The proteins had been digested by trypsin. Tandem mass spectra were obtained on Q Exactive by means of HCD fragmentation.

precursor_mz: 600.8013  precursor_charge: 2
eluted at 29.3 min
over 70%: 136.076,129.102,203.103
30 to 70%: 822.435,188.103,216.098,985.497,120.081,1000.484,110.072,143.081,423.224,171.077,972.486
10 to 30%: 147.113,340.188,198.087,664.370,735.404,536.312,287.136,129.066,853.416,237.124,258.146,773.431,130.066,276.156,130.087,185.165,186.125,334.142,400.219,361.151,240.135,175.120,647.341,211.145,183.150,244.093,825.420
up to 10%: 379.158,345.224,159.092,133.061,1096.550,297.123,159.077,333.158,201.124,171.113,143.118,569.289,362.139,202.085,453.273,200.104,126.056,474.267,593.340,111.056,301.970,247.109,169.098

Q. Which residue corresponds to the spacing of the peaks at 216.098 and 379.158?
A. Spacing 163.060 -> tyrosine (Y), residue mass 163.063.

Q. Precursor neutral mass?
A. In daltons, 1199.588, from (m/z − 1.00728) × 2.

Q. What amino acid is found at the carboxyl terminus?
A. K (lysine).

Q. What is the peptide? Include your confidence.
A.
1) NTYSAQLFEK | 99%

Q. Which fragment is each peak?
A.
* 120.081 = imm F
* 129.102 = y1-H2O
* 130.087 = y1-NH3
* 136.076 = imm Y
* 147.113 = y1
* 159.077 = SA internal
* 188.103 = a2
* 198.087 = b2-H2O
* 200.104 = AQ internal
* 216.098 = b2
* 258.146 = y2-H2O
* 276.156 = y2
* 287.136 = SAQ internal
* 361.151 = b3-H2O
* 362.139 = b3-NH3
* 379.158 = b3
* 400.219 = SAQL internal
* 423.224 = y3
* 536.312 = y4
* 647.341 = y5-NH3
* 664.370 = y5
* 735.404 = y6
* 822.435 = y7
* 985.497 = y8